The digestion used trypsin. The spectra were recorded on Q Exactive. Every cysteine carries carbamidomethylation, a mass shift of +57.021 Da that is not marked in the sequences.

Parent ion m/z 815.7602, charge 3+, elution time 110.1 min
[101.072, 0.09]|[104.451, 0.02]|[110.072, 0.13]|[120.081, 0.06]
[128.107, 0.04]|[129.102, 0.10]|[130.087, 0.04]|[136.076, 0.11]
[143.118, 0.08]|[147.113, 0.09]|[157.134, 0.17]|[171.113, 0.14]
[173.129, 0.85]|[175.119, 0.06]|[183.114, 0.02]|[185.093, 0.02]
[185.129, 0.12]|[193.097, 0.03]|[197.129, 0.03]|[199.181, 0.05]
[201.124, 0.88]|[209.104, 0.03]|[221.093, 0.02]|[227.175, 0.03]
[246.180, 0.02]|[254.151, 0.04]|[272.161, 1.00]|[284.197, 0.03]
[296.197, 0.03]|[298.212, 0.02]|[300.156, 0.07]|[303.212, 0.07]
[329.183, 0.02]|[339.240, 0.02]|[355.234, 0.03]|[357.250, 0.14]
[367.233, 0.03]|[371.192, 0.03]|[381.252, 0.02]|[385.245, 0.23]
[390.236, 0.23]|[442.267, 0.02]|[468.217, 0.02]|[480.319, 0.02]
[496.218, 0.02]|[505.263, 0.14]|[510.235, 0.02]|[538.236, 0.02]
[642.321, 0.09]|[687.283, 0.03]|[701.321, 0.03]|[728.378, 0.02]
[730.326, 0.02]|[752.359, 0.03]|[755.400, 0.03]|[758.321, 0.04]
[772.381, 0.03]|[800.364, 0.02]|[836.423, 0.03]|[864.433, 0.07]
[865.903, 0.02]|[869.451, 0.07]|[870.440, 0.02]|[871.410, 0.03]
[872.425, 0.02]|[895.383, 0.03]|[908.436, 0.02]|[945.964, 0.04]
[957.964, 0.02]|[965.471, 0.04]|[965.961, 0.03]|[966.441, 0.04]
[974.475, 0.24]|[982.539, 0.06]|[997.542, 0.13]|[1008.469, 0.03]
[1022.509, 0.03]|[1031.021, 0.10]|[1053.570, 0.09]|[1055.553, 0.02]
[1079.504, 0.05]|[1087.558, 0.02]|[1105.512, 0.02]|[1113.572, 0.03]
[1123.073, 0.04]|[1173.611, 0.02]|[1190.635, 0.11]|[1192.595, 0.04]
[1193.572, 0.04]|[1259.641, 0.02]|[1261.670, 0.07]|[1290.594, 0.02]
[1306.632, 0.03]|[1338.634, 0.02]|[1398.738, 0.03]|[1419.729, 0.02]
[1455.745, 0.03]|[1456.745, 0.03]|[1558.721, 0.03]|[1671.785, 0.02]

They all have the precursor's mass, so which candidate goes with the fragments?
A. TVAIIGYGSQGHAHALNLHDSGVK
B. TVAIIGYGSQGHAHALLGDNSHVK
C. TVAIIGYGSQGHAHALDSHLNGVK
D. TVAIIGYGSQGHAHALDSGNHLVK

It is A, TVAIIGYGSQGHAHALNLHDSGVK.

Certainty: confident
Fragment matches:
101.07 Q immonium
110.07 H immonium
129.10 y1-H2O
130.09 y1-NH3
136.08 Y immonium
143.12 int VA-CO
147.11 y1
157.13 int AI-CO
171.11 int VA
173.13 a2
183.11 b2-H2O
185.13 int AI
193.10 int GY-CO
199.18 int II-CO
201.12 b2
209.10 int HA
221.09 int GY
227.18 int II
246.18 y2
254.15 b3-H2O
272.16 b3
284.20 int VAI
298.21 int AII
355.23 int AIIG
357.25 a4
367.23 b4-H2O
385.25 b4
390.24 y4
480.32 b5-H2O
505.26 y5
642.32 y6
728.38 y14++
755.40 y7
864.43 y17++
869.45 y8
945.96 y18++
965.47 y19-H2O++
965.96 y19-NH3++
974.48 y19++
982.54 y9
1022.51 y20-NH3++
1031.02 y20++
1053.57 y10
1087.56 y21++
1123.07 y22++
1173.61 y11-NH3
1190.64 y11
1261.67 y12
1398.74 y13
1455.75 y14
1456.75 y14 M+1